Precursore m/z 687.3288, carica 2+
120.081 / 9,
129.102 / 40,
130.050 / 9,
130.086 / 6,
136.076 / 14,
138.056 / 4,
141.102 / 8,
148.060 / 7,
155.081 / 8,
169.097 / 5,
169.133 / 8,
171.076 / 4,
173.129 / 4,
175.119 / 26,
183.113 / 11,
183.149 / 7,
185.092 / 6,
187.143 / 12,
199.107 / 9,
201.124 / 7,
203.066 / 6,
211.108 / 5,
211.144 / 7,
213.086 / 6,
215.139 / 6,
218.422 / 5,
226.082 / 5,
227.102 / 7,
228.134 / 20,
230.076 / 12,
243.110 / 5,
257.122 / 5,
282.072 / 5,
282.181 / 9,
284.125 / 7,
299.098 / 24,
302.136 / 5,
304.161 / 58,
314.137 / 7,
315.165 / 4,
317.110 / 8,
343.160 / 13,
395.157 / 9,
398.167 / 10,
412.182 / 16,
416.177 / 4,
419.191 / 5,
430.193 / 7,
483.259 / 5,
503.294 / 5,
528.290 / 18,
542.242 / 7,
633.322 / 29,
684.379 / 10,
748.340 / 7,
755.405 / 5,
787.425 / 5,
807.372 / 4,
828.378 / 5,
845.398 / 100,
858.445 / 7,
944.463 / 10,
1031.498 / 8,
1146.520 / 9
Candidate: INDSVPDTIDER
Estimated confidence: 0.99
Modifications: none
Precursor mass error: -2.9 ppm
Backbone bonds with an ion: 9 of 11
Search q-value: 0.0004
Observed mass: 1372.643 Da
Peptide ends: one end was not made by the enzyme
Order not shown by the fragments: I1-N2, T8-I9
Peak assignments:
  845.398 y7
  304.161 y2
  633.322 y5
  175.119 y1
  299.098 internal NDS-H2O
  228.134 b2
  412.182 b4-H2O
  343.160 b3
  230.076 internal ND
  187.143 internal TI-CO
  944.463 y8
  1146.520 y10
  1031.498 y9
  317.110 internal NDS
  430.193 b4
  542.242 internal PDTID
  284.125 internal DSV-H2O
  314.137 internal PDT
  748.340 y6
  213.086 internal PD
  203.066 internal DS
  215.139 internal TI
  185.092 internal PD-CO
  211.108 b2-NH3
  419.191 y3
  828.378 y7-NH3
  302.136 internal DSV
  315.165 a3
  416.177 internal NDSV

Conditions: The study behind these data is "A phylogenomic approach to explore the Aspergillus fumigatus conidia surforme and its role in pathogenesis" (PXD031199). Sample conditions: material: conidial surface peptides (trypsin shaving); medium: potato dextrose agar. Proteolysis: trypsin. The data come from Q Exactive HF.